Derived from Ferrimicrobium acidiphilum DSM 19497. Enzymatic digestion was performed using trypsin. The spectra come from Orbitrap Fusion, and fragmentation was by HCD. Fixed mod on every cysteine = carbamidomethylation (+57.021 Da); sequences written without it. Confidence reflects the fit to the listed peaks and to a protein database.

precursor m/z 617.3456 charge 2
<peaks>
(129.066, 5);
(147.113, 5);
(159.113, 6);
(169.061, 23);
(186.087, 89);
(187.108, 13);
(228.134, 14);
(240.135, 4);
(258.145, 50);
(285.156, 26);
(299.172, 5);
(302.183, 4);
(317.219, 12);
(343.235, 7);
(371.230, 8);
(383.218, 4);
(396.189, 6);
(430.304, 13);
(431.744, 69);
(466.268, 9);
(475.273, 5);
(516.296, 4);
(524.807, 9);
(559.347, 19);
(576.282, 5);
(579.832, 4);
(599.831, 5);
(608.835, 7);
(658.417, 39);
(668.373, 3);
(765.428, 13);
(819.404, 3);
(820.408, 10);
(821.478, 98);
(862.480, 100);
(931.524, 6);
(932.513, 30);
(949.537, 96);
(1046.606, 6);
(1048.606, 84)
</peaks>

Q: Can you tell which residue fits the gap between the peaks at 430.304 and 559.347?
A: The observed gap, 129.043, agrees with the residue mass of glutamate (E), 129.043.

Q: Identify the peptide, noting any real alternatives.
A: GQVQYVELGLK (almost certain, 99%)

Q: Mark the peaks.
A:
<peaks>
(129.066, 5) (n/a);
(147.113, 5) (y1);
(159.113, 6) (n/a);
(169.061, 23) (b2-NH3);
(186.087, 89) (b2);
(187.108, 13) (n/a);
(228.134, 14) (internal QV);
(240.135, 4) (n/a);
(258.145, 50) (n/a);
(285.156, 26) (b3);
(299.172, 5) (n/a);
(302.183, 4) (n/a);
(317.219, 12) (y3);
(343.235, 7) (n/a);
(371.230, 8) (n/a);
(383.218, 4) (n/a);
(396.189, 6) (b4-NH3);
(430.304, 13) (y4);
(431.744, 69) (n/a);
(466.268, 9) (y8-H2O++);
(475.273, 5) (y8++);
(516.296, 4) (y9-NH3++);
(524.807, 9) (y9++);
(559.347, 19) (y5);
(576.282, 5) (b5);
(579.832, 4) (y10-H2O++);
(599.831, 5) (n/a);
(608.835, 7) (parent-NH3++);
(658.417, 39) (y6);
(668.373, 3) (n/a);
(765.428, 13) (n/a);
(819.404, 3) (n/a);
(820.408, 10) (n/a);
(821.478, 98) (y7);
(862.480, 100) (n/a);
(931.524, 6) (y8-H2O);
(932.513, 30) (y8-NH3);
(949.537, 96) (y8);
(1046.606, 6) (n/a);
(1048.606, 84) (y9)
</peaks>

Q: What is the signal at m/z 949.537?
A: At m/z 949.537: y8, corresponding to the last 8 residues (QYVELGLK), charge 1+.